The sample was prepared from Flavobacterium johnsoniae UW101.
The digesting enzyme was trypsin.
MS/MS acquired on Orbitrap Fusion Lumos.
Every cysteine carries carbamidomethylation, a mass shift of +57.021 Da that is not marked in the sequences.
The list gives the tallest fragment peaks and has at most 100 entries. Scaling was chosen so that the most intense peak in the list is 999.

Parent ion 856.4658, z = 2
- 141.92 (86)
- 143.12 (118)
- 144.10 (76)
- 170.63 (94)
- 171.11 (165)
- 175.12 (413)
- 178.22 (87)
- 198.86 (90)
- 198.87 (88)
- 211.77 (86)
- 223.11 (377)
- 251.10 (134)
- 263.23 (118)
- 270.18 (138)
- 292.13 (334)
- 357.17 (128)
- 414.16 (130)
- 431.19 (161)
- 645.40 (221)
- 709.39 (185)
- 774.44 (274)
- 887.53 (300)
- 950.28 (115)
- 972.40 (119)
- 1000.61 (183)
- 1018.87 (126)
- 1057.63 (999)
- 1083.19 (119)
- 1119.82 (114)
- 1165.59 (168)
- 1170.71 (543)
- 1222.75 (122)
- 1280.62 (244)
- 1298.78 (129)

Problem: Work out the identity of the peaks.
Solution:
y1	175.12
y5	645.40
y6	774.44
y7	887.53
y8	1000.61
y9	1057.63
y10	1170.71
y11	1298.78
b2	251.10
b3	414.16
a2	223.11
int(LG-CO)	143.12
int(LG)	171.11
int(YQ)	292.13

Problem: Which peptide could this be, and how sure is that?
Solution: SYYQLGLIETQLKR (confident, 99%)

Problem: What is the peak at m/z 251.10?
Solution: At m/z 251.10: b2, corresponding to the first 2 residues (SY), charge 1+.